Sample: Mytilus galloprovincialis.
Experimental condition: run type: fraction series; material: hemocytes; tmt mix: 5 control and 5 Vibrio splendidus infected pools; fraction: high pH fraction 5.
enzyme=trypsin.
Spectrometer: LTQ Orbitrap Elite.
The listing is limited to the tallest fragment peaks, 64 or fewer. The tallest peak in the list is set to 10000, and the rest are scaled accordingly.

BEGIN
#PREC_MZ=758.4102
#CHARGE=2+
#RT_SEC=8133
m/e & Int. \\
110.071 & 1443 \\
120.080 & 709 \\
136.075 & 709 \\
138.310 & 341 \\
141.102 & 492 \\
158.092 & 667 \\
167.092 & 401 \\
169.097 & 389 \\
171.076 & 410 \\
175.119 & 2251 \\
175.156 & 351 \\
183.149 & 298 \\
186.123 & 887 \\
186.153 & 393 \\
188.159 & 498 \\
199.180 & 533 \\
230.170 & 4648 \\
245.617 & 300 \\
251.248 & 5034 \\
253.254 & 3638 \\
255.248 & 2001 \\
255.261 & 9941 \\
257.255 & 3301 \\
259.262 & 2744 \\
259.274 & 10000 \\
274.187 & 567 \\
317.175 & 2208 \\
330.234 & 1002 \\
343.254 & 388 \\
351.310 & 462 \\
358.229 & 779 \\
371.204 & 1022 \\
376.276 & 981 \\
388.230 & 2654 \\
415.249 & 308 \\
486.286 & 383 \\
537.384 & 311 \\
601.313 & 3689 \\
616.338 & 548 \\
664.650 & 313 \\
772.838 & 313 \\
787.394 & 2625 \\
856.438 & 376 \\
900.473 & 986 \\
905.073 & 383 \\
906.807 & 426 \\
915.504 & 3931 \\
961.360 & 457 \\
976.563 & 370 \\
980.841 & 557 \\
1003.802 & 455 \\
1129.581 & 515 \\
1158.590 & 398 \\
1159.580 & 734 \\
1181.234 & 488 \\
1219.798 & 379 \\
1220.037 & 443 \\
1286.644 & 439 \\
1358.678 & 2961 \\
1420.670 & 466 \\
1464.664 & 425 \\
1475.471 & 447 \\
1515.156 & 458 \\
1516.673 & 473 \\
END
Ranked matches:
  (tmt)-QGADWLLDNVR, high
Modifications: a TMT 6/10/11-plex tag on the N-terminus | Mass error: +0.9 ppm | Matched intensity: 30% | Neutral mass: 1514.806 Da | Stretches of unproven order: L7-D8
Interpreted peaks: y1-NH3 (158.092), y1 (175.119), whole tag (230.170), y2 (274.187), a1 (330.234), b1 (358.229), y3-NH3 (371.204), y3 (388.230), b2 (415.249), b3 (486.286), b4 (601.313), y5 (616.338), b5 (787.394), b6 (900.473), y7 (915.504), y10 (1158.590)